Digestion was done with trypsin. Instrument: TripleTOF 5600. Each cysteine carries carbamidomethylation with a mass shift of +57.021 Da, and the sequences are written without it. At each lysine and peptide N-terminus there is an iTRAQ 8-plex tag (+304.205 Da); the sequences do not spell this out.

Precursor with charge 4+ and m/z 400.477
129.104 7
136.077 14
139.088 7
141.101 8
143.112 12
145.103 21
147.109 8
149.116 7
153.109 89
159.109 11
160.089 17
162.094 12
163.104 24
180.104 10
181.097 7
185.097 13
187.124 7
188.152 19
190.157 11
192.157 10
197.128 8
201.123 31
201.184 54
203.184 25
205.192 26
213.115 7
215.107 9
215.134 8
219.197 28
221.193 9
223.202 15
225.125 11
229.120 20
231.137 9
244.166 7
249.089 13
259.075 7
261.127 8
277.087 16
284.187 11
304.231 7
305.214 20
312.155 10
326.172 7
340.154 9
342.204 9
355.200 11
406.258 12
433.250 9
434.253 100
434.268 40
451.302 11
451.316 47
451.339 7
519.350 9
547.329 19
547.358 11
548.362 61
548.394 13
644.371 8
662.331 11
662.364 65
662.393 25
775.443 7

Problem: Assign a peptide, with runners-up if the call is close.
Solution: ELDIM[Oxidation]EPK, high, 99%

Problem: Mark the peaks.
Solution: 406.258 a1, 434.253 b1, 451.316 y1, 519.350 a2, 547.329 b2, 548.362 y2, 662.364 b3, 775.443 b4

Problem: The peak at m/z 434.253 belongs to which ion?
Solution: The signal at m/z 434.253 is annotated b1: the first residue (E), charge 1+.

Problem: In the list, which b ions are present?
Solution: b1, b2, b3 and b4.